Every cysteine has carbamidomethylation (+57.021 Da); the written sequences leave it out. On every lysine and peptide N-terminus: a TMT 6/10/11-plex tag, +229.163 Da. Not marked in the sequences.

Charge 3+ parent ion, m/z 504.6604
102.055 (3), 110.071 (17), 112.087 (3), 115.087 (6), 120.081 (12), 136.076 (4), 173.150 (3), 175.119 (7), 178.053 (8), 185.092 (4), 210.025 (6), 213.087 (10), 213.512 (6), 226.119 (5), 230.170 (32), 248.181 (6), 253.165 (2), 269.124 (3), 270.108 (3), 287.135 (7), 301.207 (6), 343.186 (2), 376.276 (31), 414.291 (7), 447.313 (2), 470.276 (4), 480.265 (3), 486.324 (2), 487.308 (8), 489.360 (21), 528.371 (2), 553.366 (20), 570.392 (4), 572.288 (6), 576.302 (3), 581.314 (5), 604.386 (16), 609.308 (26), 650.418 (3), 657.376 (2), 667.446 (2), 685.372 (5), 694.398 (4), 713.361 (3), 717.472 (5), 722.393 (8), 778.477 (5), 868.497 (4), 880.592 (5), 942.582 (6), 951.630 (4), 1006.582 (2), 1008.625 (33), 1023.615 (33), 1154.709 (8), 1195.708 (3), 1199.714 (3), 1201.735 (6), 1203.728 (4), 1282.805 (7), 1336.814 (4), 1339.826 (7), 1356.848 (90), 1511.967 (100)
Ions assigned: y1 +K 376.276, y2 +L 489.360, y3 +D 604.386, y4 +I 717.472, y6 +PQ 942.582, b1 +A 301.207, b2 +I 414.291, b3 +R 570.392, b4 +P 667.446, b7 +QID 1023.615, b3-NH3 553.366, b4-NH3 650.418, b5-NH3 778.477, b7-NH3 1006.582, precursor 1511.967, immonium R-NH3 112.087, whole tag 230.170
Peptide matches:
#1 AIRPQIDLK (99%)
Modified residues: only the fixed ones
Elemental formula: C63[13C]8H124N16[15N]2O17
Calculated mass: 1510.9601 Da
Bond coverage: 8 of 8
Source protein: DNA-dependent protein kinase catalytic subunit (PRKDC, P78527)
Organism: Homo sapiens
Order taken from the database: none

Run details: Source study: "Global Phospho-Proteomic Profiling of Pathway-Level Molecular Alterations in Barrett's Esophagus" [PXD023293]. Material from Homo sapiens was analysed. Experimental condition: material: esophageal biopsy; multiplexed: Barrett's esophagus, paired adjacent normal and non-Barrett's control biopsies. Proteins were cut into peptides with trypsin. The mass spectrometer was Q Exactive HF-X. Multiply charged fragments may be listed at their singly charged m/z, since the data were charge-deconvoluted.